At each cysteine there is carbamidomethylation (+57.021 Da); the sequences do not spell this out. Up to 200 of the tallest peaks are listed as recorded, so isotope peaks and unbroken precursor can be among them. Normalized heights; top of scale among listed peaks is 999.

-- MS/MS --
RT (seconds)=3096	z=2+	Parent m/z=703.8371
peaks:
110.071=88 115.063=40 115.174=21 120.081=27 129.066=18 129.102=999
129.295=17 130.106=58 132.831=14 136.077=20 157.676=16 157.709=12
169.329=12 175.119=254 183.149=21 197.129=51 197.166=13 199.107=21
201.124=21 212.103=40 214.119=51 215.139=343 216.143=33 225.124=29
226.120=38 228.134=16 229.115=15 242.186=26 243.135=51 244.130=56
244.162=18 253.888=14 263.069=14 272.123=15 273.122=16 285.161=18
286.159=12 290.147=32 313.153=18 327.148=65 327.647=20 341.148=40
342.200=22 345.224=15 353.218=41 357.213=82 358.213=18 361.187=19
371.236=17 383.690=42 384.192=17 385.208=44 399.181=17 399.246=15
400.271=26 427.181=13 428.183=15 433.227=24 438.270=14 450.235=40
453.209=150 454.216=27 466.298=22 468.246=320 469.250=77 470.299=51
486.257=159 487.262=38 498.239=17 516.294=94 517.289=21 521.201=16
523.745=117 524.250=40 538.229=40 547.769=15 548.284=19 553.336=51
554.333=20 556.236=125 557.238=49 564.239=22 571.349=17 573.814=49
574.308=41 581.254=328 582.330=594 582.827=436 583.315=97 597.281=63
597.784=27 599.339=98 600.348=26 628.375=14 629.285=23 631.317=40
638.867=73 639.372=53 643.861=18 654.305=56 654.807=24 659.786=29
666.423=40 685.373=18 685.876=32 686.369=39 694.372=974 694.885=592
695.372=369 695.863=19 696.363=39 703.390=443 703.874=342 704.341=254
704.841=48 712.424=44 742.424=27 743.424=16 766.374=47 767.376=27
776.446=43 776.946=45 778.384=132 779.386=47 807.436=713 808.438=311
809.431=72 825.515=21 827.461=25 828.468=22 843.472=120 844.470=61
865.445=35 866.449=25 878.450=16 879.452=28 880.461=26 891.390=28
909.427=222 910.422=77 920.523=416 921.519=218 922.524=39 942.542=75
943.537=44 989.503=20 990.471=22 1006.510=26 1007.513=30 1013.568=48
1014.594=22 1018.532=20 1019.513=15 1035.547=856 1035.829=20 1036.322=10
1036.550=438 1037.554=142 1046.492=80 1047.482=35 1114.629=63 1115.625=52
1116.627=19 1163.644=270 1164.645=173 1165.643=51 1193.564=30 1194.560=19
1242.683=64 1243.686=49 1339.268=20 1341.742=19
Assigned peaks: 175.12 (y1), 516.29 (y5), 631.32 (y6), 778.38 (y7), 909.43 (y8), 1046.49 (y9), 523.75 (y9^2+), 1193.56 (y10), 597.28 (y10^2+), 654.31 (y11^2+), 214.12 (b2), 361.19 (b3), 498.24 (b4), 629.29 (b5), 891.39 (b7), 990.47 (b8), 1047.48 (b9), 110.07 (Imm-H), 120.08 (Imm-F), 524.25 (y9^2+ isotope), 597.78 (y10^2+ isotope), 654.81 (y11^2+ isotope), 779.39 (y7 isotope), 1194.56 (y10 isotope)
Interpretation: VNFHMFDVGGQR (90%)
PTMs: none
Monoisotopic mass: 1405.6561 Da
Error: +2.5 ppm
Bonds covered: 10 of 11
Neutral mass: 1405.660 Da
Order not shown by the fragments: G10-Q11

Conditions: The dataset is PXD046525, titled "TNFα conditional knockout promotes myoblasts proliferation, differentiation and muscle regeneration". The sample was sourced from Mus musculus. Recorded for this sample: material: primary myoblasts; genotype: floxed control (Tnf flox); time: 2 days differentiation; extract: nuclear protein fraction. Protein digestion was performed with trypsin. The mass spectrometer used was Orbitrap Exploris 480, with HCD as the fragmentation method.